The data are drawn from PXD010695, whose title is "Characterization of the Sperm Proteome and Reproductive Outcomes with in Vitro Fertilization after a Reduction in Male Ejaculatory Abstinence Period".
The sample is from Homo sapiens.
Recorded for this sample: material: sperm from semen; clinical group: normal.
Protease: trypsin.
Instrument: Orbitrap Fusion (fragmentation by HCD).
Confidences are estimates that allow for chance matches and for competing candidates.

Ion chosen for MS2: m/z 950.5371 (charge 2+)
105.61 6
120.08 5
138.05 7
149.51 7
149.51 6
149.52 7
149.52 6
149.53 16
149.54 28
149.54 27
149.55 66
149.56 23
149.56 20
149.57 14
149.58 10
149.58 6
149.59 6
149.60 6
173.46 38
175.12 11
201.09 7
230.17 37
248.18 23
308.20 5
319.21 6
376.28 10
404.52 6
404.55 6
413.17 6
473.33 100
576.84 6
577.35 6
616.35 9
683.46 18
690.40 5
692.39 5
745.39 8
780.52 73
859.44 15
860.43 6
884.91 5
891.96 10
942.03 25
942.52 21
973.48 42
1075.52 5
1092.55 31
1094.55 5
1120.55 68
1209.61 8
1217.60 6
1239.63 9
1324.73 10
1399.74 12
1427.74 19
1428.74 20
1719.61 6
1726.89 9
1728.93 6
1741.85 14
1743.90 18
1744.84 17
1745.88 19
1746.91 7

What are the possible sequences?
(+42.01)-SEK(+229.16)ENNFPPLPK(+229.16) - firm

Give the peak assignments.
imm. F 120.08
intact tag 230.17
int PPL 308.20
y1 376.28
y2 473.33
b3 616.35
y4 683.46
b4 745.39
y5 780.52
b5 859.44
b6 973.48
a7 1092.55
b7 1120.55
b8 1217.60
a10 1399.74
b10 1427.74
b10 13C 1428.74